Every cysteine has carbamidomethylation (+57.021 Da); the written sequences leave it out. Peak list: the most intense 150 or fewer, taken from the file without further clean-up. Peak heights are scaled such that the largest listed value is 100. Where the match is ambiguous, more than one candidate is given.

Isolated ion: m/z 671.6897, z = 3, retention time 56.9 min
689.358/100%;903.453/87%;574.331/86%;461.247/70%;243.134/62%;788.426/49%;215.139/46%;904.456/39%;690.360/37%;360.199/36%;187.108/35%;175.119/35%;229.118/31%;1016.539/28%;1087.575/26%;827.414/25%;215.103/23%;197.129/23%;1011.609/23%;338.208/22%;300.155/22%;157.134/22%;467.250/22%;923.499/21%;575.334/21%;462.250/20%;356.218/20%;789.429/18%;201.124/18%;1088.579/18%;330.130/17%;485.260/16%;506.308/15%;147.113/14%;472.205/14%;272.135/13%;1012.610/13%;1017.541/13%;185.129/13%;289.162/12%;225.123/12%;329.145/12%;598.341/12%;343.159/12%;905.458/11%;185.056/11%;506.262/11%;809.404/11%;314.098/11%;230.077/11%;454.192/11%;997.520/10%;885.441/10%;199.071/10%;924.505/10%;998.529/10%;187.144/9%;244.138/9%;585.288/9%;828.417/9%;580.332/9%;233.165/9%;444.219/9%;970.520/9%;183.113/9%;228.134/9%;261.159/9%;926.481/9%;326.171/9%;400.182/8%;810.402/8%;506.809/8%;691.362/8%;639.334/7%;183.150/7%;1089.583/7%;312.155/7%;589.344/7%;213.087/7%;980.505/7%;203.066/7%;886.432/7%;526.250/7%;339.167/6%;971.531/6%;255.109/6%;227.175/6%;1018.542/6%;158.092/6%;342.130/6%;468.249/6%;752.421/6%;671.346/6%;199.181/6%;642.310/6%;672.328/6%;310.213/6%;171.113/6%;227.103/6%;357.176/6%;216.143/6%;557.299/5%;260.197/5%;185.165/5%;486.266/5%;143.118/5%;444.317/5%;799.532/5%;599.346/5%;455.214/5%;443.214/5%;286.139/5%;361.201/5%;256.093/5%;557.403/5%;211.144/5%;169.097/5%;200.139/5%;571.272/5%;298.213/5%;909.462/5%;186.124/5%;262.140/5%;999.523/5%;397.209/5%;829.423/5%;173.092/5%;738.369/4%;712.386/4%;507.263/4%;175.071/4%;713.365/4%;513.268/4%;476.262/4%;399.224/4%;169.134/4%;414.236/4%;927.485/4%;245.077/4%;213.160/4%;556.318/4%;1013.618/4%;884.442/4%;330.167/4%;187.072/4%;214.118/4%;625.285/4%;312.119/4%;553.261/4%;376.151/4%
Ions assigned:
- int VA-28, 143.118
- int AI-28, 157.134
- y1-17, 158.092
- int VA, 171.113
- int TA, 173.092
- y1, 175.119
- int AI, 185.129
- int DV-28, 187.108
- int LL-28, 199.181
- int LN-28, 200.139
- int ID-28, 201.124
- int DV, 215.103
- a2, 215.139
- a2 iso1, 216.143
- b2-18, 225.123
- int LL, 227.175
- int LN, 228.134
- int ID, 229.118
- int ND, 230.077
- b2, 243.134
- b2 iso1, 244.138
- y2-17, 272.135
- int DVA, 286.139
- y2, 289.162
- int AID, 300.155
- int DLT-18, 312.155
- int NDV, 329.145
- int DVD, 330.130
- int DLT, 330.167
- b3-18, 338.208
- int ELN-18, 339.167
- int LND, 343.159
- b3, 356.218
- int ELN, 357.176
- y3, 360.199
- y3 iso1, 361.201
- int DVAI, 399.224
- int NDVA, 400.182
- int IDVD, 443.214
- y4-17, 444.219
- y4, 461.247
- y4 iso1, 462.250
- b4-18, 467.250
- b4-18 iso1, 468.249
- int ELND, 472.205
- b4, 485.260
- b4 iso1, 486.266
- y5-18, 556.318
- y5-17, 557.299
- y5, 574.331
- y5 iso1, 575.334
- b5-18, 580.332
- b5, 598.341
- b5 iso1, 599.346
- y6, 689.358
- y6 iso1, 690.360
- y6 iso2, 691.362
- b6, 712.386
- y7, 788.426
- y7 iso1, 789.429
- b7-18, 809.404
- b7-18 iso1, 810.402
- b7, 827.414
- b7 iso1, 828.417
- b7 iso2, 829.423
- y8-18, 885.441
- y8-17, 886.432
- y8, 903.453
- y8 iso1, 904.456
- y8 iso2, 905.458
- b8-17, 909.462
- b8, 926.481
- b8 iso1, 927.485
- b9, 997.520
- b9 iso1, 998.529
- y9, 1016.539
- y9 iso1, 1017.541
- y9 iso2, 1018.542
- y10, 1087.575
- y10 iso1, 1088.579
- y10 iso2, 1089.583
Assignment: ELLELNDVAIDVDLTANR
Confidence: 99%
Could also be: none in contention
Precursor mass error: +2.3 ppm | Share of listed intensity explained: 75% | Cleavages seen: 16 of 17 | Organism: Aliivibrio salmonicida | Residues whose order the peaks leave open: E1-L2
Probably co-isolated: DSEPDELIALLK [z=2] - y1 147.113, b2 203.066, y2 260.197, y4 444.317, y5 557.403, y7 799.532, y9 1011.609

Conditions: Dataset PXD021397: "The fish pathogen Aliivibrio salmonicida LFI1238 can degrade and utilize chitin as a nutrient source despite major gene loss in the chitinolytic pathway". The sample originates from Aliivibrio salmonicida LFI1238. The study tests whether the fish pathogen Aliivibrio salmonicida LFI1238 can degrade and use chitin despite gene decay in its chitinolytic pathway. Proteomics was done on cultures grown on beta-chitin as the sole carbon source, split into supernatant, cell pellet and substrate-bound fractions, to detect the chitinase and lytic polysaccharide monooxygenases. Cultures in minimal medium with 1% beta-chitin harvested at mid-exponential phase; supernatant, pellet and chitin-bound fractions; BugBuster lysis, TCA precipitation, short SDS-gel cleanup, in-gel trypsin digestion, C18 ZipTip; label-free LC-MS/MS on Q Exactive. Proteolytic enzyme: trypsin. These are HCD spectra acquired on Q Exactive.